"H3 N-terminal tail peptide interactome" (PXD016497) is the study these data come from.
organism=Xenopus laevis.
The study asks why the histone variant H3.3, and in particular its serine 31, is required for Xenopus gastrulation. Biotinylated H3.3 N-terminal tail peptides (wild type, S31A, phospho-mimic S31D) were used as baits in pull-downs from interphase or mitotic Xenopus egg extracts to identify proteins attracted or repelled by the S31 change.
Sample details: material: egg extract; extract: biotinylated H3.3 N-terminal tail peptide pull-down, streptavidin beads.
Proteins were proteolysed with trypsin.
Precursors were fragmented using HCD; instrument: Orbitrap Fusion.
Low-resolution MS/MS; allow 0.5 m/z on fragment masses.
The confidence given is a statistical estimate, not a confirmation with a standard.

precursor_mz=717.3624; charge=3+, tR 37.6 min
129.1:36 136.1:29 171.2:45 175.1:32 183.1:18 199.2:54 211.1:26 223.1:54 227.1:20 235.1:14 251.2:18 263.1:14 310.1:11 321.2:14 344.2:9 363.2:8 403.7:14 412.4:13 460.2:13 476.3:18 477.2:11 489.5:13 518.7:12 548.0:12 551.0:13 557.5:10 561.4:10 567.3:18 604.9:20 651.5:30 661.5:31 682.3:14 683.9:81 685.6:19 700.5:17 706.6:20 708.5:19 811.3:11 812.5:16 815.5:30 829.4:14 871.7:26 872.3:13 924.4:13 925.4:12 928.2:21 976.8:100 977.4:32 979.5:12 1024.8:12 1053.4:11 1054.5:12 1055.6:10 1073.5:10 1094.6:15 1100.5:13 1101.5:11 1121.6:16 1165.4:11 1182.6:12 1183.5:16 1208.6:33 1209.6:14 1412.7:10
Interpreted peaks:
976.8: y16²⁺
683.9: y17³⁺
199.2: b2
171.2: a2
175.1: y1
661.5: b11²⁺
651.5: y16³⁺
136.1: Y immonium
871.7: y14²⁺
928.2: y15²⁺
476.3: y4
812.5: y7-NH3
1121.6: y9
829.4: y7
979.5: b17-H2O²⁺
561.4: y9²⁺
1412.7: y11
Candidate peptides: {"TPPLITDYKEYHTDTTVR": "confident"}
Formula: C96H148N24O32 | Theoretical neutral mass: 2149.0691 Da | Precursor error: -1.8 ppm | Share of listed intensity explained: 41% | Bonds covered: 9 of 17 | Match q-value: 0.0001